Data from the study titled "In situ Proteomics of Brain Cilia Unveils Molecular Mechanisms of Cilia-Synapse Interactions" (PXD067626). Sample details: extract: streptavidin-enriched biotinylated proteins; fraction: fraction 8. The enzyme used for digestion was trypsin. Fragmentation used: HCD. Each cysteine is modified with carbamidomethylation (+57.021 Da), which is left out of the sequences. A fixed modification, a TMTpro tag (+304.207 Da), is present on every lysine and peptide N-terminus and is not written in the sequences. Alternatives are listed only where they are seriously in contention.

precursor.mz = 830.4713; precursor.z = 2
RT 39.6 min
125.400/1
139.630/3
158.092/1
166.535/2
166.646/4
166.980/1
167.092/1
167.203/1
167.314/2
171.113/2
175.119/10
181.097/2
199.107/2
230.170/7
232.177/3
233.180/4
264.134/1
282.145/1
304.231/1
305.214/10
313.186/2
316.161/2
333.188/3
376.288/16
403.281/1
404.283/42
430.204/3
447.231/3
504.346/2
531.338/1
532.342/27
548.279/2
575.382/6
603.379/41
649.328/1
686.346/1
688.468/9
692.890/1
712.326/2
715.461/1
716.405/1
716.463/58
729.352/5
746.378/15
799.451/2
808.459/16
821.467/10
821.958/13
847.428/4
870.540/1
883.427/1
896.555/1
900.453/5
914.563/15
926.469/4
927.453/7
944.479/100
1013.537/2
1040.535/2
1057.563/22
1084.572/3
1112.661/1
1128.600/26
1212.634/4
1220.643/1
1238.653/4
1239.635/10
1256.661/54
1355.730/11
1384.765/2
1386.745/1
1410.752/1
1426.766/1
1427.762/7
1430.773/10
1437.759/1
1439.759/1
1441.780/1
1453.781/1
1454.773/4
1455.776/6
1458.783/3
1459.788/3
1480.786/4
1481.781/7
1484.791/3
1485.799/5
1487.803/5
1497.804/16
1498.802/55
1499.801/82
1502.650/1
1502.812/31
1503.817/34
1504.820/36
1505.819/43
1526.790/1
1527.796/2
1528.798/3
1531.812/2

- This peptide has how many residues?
  Its length is 13 residues.

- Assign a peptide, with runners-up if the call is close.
    VQALPTPTTNGTR (0.99)

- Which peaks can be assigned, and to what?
  - 158.09: y1-NH3
- 171.11: internal PT-CO
- 175.12: y1
- 181.10: internal PT-H2O
- 199.11: internal PT
- 305.21: intact tag
- 313.19: internal QAL
- 316.16: y3-NH3
- 333.19: y3
- 376.29: a1
- 404.28: b1
- 430.20: y4-NH3
- 447.23: y4
- 504.35: a2
- 532.34: b2
- 548.28: y5
- 575.38: a3
- 603.38: b3
- 649.33: y6
- 688.47: a4
- 716.46: b4
- 729.35: y7-NH3
- 746.38: y7
- 821.47: precursor-H2O^2
- 821.96: precursor-NH3^2
- 847.43: y8
- 896.56: b6-H2O
- 914.56: b6
- 926.47: y9-H2O
- 927.45: y9-NH3
- 944.48: y9
- 1040.54: y10-NH3
- 1057.56: y10
- 1112.66: b8
- 1128.60: y11
- 1238.65: y12-H2O
- 1239.64: y12-NH3
- 1256.66: y12
- 1384.77: b11

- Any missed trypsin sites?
  Count: 0.